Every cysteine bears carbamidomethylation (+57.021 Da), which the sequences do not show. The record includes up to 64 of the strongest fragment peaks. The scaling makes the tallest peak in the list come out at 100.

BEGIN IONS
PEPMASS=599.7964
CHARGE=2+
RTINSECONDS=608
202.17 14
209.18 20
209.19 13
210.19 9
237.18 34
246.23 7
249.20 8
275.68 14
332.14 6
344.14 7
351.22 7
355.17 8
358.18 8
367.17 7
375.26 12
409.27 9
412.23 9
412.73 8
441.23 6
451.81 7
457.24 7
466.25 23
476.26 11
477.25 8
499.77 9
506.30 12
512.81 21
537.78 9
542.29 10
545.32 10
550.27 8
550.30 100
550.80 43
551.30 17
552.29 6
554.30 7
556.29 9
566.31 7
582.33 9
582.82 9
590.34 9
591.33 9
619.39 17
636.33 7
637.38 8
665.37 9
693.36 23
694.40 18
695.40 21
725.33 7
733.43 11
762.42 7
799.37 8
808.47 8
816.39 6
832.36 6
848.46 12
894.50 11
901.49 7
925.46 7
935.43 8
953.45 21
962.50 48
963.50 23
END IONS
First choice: VHNDNLMEVK (high)
Chemical formula: C50H83N15O17S | Calculated monoisotopic mass: 1197.5812 Da | Intensity explained: 49% | Bond coverage: 8 of 9 | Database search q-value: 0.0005 | Protein match: Vacuolar transporter chaperone complex subunit 2 (VTC2, P43585) | Precursor neutral mass: 1197.578 Da | Cleavage: one end was not made by the enzyme | Order not shown by the fragments: V9-K10
Explained peaks: 246.23 is y2 | 375.26 is y3 | 506.30 is y4 | 619.39 is y5 | 733.43 is y6 | 367.17 is y6^2 | 848.46 is y7 | 962.50 is y8 | 550.30 is y9^2 | 237.18 is b2 | 351.22 is b3 | 466.25 is b4 | 693.36 is b6 | 412.73 is b7^2 | 953.45 is b8 | 935.43 is b8-18 | 209.18 is a2 | 665.37 is a6 | 925.46 is a8 | 358.18 is y3-17 or y6-18^2 | 963.50 is y8+i

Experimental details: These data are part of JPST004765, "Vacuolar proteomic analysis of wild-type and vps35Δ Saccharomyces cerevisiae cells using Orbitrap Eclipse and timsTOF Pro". This sample is of Saccharomyces cerevisiae origin. Recorded for this sample: strain: BY4741; material: isolated vacuoles; genotype: vps35 deletion; time: stationary phase. The digest was prepared with trypsin. The fragment scans are low resolution (about ±0.5 m/z).